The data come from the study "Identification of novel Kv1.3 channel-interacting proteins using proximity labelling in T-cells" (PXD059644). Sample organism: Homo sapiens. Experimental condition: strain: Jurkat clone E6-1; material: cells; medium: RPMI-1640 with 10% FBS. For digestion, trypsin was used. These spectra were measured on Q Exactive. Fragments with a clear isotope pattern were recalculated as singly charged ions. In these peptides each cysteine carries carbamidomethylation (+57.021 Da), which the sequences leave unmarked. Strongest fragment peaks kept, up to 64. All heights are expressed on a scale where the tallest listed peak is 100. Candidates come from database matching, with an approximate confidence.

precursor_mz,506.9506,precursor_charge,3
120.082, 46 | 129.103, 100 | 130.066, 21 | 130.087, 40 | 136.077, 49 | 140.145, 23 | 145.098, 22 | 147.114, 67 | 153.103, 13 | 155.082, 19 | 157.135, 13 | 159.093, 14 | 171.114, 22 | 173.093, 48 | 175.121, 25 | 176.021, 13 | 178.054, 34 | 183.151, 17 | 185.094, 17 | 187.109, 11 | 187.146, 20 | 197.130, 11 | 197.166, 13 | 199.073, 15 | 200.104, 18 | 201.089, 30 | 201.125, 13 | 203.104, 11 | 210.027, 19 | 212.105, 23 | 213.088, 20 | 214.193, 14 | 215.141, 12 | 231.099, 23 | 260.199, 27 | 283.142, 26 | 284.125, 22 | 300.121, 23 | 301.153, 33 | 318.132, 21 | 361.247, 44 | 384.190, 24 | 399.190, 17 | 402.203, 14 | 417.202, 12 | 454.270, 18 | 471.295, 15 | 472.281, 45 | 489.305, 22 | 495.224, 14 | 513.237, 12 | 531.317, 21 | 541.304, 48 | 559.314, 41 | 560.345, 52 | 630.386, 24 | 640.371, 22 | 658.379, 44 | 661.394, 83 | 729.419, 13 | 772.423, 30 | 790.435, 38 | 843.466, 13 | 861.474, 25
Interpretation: KITESVAETAQTIK
Confidence: 99%
PTMs: none
Chemical formula: C65H115N17O24
Calculated monoisotopic mass: 1517.8301 Da
Precursor error: -0.1 ppm
Share of listed intensity explained: 73%
Bonds covered: 10 of 13
Taxon: Homo sapiens
Order taken from the database: K1-E4
Annotated peaks:
- 129.103: y1-H2O
- 130.087: y1-NH3
- 145.098: int TA-CO
- 147.114: y1
- 155.082: int TA-H2O
- 171.114: int VA
- 173.093: int TA
- 187.109: int SV
- 187.146: int IT-CO
- 197.130: int IT-H2O
- 200.104: int AQ
- 201.089: int AE
- 203.104: int TE-CO
- 213.088: int TE-H2O
- 214.193: a2
- 215.141: int IT
- 231.099: int TE
- 260.199: y2
- 283.142: int TAQ-H2O
- 300.121: int TES-H2O
- 301.153: int TAQ
- 318.132: int TES
- 361.247: y3
- 402.203: int TAQT
- 417.202: int TESV
- 454.270: b4-H2O
- 471.295: y4-H2O
- 472.281: b4
- 489.305: y4
- 531.317: a5
- 541.304: b5-H2O
- 559.314: b5
- 560.345: y5
- 630.386: a6
- 640.371: b6-H2O
- 658.379: b6
- 661.394: y6
- 729.419: b7
- 772.423: y7-H2O
- 790.435: y7
- 843.466: y8-H2O
- 861.474: y8